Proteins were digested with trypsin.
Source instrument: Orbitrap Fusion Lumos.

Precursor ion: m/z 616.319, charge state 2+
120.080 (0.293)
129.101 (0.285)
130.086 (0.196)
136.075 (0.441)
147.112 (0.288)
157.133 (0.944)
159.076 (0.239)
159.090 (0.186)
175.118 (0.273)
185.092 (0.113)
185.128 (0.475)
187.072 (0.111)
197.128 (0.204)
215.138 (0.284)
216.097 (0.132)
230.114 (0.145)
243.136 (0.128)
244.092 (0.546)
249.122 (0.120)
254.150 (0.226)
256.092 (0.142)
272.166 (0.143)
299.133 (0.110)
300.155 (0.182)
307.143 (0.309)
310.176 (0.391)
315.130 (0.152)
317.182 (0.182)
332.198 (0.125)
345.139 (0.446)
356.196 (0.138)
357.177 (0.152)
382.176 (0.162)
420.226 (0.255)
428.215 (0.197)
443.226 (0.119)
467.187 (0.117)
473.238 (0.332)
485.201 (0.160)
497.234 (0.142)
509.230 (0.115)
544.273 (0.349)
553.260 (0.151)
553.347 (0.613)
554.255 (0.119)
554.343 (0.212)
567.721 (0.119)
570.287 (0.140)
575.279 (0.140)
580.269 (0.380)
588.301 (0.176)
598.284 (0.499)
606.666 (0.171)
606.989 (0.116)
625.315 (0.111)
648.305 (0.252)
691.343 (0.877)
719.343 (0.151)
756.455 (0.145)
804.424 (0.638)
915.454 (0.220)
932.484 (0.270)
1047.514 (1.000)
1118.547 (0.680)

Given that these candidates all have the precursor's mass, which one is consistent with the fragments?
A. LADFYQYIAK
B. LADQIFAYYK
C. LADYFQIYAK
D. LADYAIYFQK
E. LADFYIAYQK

(B)
The b and y ions that match come to 6 for A, 12 for B, 6 for C, 6 for D and 6 for E.

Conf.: almost certain, 99%
Peak identities: 1047.514 y8 | 157.133 a2 | 691.343 y5 | 1118.547 y9 | 804.424 y6 | 244.092 DQ internal | 185.128 b2 | 136.075 immonium Y | 310.176 y2 | 544.273 y4 | 473.238 y3 | 120.080 immonium F | 147.112 y1 | 129.101 y1-18 | 932.484 y7 | 159.076 AD-28 internal | 915.454 y7-17 | 428.215 b4 | 130.086 y1-17 | 300.155 b3 | 382.176 FAY internal | 315.130 ADQ internal | 357.177 DQI internal | 216.097 DQ-28 internal | 332.198 IFA internal | 187.072 AD internal